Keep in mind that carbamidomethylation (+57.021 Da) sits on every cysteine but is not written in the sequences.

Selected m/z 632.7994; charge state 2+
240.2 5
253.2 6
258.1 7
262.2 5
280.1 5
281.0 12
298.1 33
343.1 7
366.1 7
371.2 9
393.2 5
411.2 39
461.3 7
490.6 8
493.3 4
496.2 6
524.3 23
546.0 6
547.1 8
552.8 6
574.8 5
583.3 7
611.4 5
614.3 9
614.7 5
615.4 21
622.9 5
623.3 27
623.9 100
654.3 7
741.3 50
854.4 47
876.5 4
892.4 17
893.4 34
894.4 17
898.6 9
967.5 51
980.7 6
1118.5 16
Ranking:
1. CHLISASSFDK, probability 0.99
Modifications: only the fixed ones | Monoisotopic mass: 1263.5918 Da | Error: -5.9 ppm | Cleavages seen: 7 of 10 | Residues whose order the peaks leave open: A6-F9
Peaks accounted for: 623.9 (precursor-18^2), 967.5 (y(9)), 741.3 (y(7)), 854.4 (y(8)), 411.2 (b(3)), 298.1 (b(2)), 524.3 (b(4)), 1118.5 (b(10)), 371.2 (y(7)^2), 552.8 (y(10)^2), 611.4 (b(5)), 393.2 (b(3)-18), 280.1 (b(2)-18), 262.2 (y(2))

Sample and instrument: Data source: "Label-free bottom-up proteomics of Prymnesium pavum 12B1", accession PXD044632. In terms of species, the sample is from Prymnesium parvum. Conditions of this sample: strain: 12B1; material: lyophilized cell pellet; extract: tryptic peptides (urea/SDS lysate). Cleavage enzyme: trypsin. Instrument: Orbitrap Fusion, CID. Fragment masses are of low resolution, good to about 0.5 m/z.